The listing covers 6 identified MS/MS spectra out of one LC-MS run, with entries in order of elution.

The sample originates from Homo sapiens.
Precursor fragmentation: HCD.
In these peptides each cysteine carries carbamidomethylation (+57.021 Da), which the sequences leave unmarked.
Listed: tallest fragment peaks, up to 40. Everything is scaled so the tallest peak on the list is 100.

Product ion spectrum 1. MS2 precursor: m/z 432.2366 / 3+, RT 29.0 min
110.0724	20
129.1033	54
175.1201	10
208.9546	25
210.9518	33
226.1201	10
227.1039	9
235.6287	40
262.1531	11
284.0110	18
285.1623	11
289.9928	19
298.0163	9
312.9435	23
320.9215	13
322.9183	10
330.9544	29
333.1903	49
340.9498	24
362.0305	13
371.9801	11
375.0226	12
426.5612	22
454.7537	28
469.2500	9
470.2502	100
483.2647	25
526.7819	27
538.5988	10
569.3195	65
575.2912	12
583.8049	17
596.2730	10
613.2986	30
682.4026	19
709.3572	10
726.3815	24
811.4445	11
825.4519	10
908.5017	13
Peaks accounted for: 175.1201 (y1) | 262.1531 (y2) | 333.1903 (y3) | 470.2502 (y4) | 235.6287 (y4++) | 569.3195 (y5) | 285.1623 (y5++) | 682.4026 (y6) | 811.4445 (y7) | 908.5017 (y8) | 454.7537 (y8++) | 483.2647 (y9++) | 526.7819 (y10++) | 583.8049 (y11++) | 613.2986 (b6) | 726.3815 (b7) | 825.4519 (b8) | 575.2912 (y11-NH3++) | 226.1201 (b2-NH3) | 596.2730 (b6-NH3) | 709.3572 (b7-NH3) | 426.5612 (p-NH3+++) | 227.1039 (internal PE) | 110.0724 (imm. H)
Peptide call: KNSGPEIVHASR
Chance of being right: 99%
Could also be: n/a
Theoretical neutral mass: 1293.6789 Da
Stretches of unproven order: none

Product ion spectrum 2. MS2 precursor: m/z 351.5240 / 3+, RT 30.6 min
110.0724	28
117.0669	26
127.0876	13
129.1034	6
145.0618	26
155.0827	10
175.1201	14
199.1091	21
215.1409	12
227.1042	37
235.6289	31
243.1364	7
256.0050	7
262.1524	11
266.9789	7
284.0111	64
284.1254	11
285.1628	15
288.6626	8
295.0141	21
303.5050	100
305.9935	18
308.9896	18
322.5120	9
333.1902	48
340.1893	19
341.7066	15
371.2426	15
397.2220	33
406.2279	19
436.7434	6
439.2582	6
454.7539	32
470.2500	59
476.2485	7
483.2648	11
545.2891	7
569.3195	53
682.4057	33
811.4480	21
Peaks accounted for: 175.1201 (y1) | 262.1524 (y2) | 333.1902 (y3) | 470.2500 (y4) | 235.6289 (y4++) | 569.3195 (y5) | 285.1628 (y5++) | 682.4057 (y6) | 341.7066 (y6++) | 811.4480 (y7) | 406.2279 (y7++) | 454.7539 (y8++) | 303.5050 (y8+++) | 483.2648 (y9++) | 322.5120 (y9+++) | 145.0618 (b2) | 397.2220 (y7-H2O++) | 117.0669 (a2) | 127.0876 (internal GP-CO) | 155.0827 (internal GP) | 199.1091 (internal PE-CO) | 215.1409 (internal EI-CO) | 227.1042 (internal PE) | 243.1364 (internal EI) | 284.1254 (internal GPE) | 340.1893 (internal PEI) | 439.2582 (internal PEIV) | 110.0724 (imm. H)
Peptide call: SGPEIVHASR
Chance of being right: 99%
Could also be: n/a
Theoretical neutral mass: 1051.5411 Da
Stretches of unproven order: none

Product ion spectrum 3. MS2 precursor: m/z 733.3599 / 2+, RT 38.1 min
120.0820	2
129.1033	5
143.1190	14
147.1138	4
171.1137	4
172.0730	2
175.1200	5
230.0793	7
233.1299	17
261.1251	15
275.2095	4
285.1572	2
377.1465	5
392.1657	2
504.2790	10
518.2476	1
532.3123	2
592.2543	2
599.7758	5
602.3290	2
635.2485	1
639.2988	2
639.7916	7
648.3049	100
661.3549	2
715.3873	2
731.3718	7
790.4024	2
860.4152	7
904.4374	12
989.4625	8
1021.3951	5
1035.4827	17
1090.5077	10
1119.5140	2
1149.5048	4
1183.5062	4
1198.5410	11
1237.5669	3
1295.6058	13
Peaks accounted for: 147.1138 (y1) | 275.2095 (y2) | 532.3123 (y4) | 661.3549 (y5) | 790.4024 (y6) | 904.4374 (y7) | 1035.4827 (y8) | 518.2476 (y8++) | 1198.5410 (y9) | 599.7758 (y9++) | 1295.6058 (y10) | 648.3049 (y10++) | 171.1137 (b2) | 129.1033 (y1-H2O) | 639.2988 (y10-H2O++) | 639.7916 (y10-NH3++) | 143.1190 (a2) | 233.1299 (internal PY-CO) | 261.1251 (internal PY) | 392.1657 (internal PYM)
Peptide call: GIPYMNEEQEKK
Chance of being right: 99%
Could also be: n/a
Theoretical neutral mass: 1464.6919 Da
Stretches of unproven order: G1-I2, Q9-E10

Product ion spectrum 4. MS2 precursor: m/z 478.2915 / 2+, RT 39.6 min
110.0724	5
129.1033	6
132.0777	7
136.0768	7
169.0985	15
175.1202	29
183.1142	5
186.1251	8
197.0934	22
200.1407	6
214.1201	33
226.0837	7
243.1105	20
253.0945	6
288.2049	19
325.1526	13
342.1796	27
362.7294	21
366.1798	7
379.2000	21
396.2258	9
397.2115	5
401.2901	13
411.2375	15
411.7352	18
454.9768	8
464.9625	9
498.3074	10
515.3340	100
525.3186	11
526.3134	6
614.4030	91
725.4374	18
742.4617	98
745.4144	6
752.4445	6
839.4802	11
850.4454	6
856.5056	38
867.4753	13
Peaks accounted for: 175.1202 (y1) | 288.2049 (y2) | 401.2901 (y3) | 515.3340 (y4) | 614.4030 (y5) | 742.4617 (y6) | 856.5056 (y7) | 214.1201 (b2) | 342.1796 (b3) | 498.3074 (y4-NH3) | 725.4374 (y6-NH3) | 839.4802 (y7-NH3) | 197.0934 (b2-NH3) | 325.1526 (b3-NH3) | 186.1251 (a2) | 243.1105 (internal NQ)
Peptide call: VNQVNLIR
Chance of being right: 99%
Could also be: n/a
Theoretical neutral mass: 954.5611 Da
Stretches of unproven order: none

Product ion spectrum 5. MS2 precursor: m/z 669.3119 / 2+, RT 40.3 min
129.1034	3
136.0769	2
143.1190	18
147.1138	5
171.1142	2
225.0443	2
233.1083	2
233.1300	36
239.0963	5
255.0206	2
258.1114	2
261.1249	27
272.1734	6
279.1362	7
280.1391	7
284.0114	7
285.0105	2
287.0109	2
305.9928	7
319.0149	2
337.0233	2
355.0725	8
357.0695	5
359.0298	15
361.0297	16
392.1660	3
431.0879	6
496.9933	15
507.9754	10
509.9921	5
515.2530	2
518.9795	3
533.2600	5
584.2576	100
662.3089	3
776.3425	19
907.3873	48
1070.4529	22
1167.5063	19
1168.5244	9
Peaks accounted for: 147.1138 (y1) | 533.2600 (y4) | 662.3089 (y5) | 776.3425 (y6) | 907.3873 (y7) | 1070.4529 (y8) | 1167.5063 (y9) | 584.2576 (y9++) | 171.1142 (b2) | 129.1034 (y1-H2O) | 515.2530 (y4-H2O) | 143.1190 (a2) | 233.1300 (internal PY-CO) | 258.1114 (internal EQ) | 261.1249 (internal PY) | 392.1660 (internal PYM) | 136.0769 (imm. Y)
Peptide call: GIPYMNEEQEK
Chance of being right: 99%
Could also be: n/a
Theoretical neutral mass: 1336.5969 Da
Stretches of unproven order: G1-I2, E8-E10

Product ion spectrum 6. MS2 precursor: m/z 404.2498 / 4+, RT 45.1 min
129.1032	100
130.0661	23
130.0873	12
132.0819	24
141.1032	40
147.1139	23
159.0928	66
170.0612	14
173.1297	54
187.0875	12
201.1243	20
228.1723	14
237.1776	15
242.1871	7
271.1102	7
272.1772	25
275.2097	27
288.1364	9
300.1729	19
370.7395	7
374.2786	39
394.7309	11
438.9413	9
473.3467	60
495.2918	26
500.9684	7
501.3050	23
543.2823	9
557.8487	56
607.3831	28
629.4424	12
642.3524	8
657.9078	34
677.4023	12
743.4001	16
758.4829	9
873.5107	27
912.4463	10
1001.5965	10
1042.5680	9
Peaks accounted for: 147.1139 (y1) | 275.2097 (y2) | 374.2786 (y3) | 473.3467 (y4) | 237.1776 (y4++) | 629.4424 (y6) | 758.4829 (y7) | 873.5107 (y8) | 501.3050 (y9++) | 557.8487 (y10++) | 607.3831 (y11++) | 657.9078 (y12++) | 438.9413 (y12+++) | 500.9684 (y13+++) | 300.1729 (b2) | 1042.5680 (b9) | 129.1032 (y1-H2O) | 130.0873 (y1-NH3) | 370.7395 (y7-H2O++) | 272.1772 (a2) | 173.1297 (internal TV-CO) | 201.1243 (internal TV) | 228.1723 (internal VK) | 242.1871 (internal LK) | 288.1364 (internal WT) | 159.0928 (imm. W)
Peptide call: IWTVLKDEGVVVKK
Chance of being right: 99%
Could also be: n/a
Theoretical neutral mass: 1612.9552 Da
Stretches of unproven order: none